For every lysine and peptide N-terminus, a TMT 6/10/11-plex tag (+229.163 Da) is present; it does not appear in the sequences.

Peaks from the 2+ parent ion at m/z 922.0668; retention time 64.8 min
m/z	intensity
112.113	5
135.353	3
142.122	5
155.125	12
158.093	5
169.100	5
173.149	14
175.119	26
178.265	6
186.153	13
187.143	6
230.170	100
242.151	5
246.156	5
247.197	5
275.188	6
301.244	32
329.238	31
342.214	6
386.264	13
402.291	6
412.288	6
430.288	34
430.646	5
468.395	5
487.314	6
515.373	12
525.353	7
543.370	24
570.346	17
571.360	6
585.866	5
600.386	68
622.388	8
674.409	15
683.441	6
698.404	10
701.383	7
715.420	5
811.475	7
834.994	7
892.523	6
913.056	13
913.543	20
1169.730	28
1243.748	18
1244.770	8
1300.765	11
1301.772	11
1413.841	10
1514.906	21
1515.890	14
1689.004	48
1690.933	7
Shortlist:
1) VTIMPKDIQLAR | confident, 99%
Mods: only the fixed ones
Calculated monoisotopic mass: 1842.1167 Da
Explained intensity: 71%
Cleavages seen: 8 of 11
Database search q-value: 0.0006
Observed mass: 1842.119 Da
Order taken from the database: P5-K6, I8-L10
Ion assignments:
y1-NH3+	158.093
y1+	175.119
tag ion	230.170
internal IQ	242.151
y2+	246.156
a1+	301.244
b1+	329.238
y3-NH3+	342.214
a2+	402.291
b2+	430.288
a3+	515.373
b3-H2O+	525.353
b3+	543.370
internal PKD	570.346
y5+	600.386
b7++	622.388
b4+	674.409
internal MPKD	701.383
y6+	715.420
b11++	834.994
prec-H2O++	913.056
prec-NH3++	913.543
y8+	1169.730
b7+	1243.748
y9+	1300.765
y9+ M+1	1301.772
y10+	1413.841
y11+	1514.906

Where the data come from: Species listed for the study: Homo sapiens and Rattus norvegicus. Cleaved with Arg-C. The instrument in this experiment was Orbitrap Fusion Lumos; ions were fragmented by HCD.